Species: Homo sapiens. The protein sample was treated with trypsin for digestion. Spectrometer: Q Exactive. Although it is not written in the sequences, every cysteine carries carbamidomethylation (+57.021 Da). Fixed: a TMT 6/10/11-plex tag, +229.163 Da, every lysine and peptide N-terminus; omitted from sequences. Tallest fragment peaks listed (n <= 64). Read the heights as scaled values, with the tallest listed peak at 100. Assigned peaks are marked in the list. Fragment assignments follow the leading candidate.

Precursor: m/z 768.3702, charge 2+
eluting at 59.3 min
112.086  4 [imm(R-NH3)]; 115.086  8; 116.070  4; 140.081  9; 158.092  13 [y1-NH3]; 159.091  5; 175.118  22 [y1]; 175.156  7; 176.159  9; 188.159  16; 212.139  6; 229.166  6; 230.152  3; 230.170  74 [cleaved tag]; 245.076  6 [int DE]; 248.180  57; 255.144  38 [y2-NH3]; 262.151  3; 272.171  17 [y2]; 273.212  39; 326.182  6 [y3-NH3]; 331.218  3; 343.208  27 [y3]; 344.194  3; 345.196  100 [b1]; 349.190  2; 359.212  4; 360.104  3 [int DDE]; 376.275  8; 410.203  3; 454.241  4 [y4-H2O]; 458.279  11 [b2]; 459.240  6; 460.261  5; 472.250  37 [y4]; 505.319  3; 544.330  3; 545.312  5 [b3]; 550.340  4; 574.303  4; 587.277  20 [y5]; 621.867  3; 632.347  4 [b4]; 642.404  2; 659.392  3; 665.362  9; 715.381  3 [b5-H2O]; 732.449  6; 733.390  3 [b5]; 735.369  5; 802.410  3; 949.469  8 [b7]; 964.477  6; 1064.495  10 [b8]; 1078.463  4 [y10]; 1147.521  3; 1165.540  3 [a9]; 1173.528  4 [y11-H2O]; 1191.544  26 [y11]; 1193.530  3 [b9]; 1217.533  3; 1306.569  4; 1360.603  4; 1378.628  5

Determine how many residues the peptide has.
12 residues in total.

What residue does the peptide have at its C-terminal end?
Residue: arginine (R).

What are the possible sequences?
{"N[Deamidated]LSSTTDDEAPR": "very high"}

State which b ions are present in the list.
b1, b2, b3, b4, b5, b7, b8 and b9.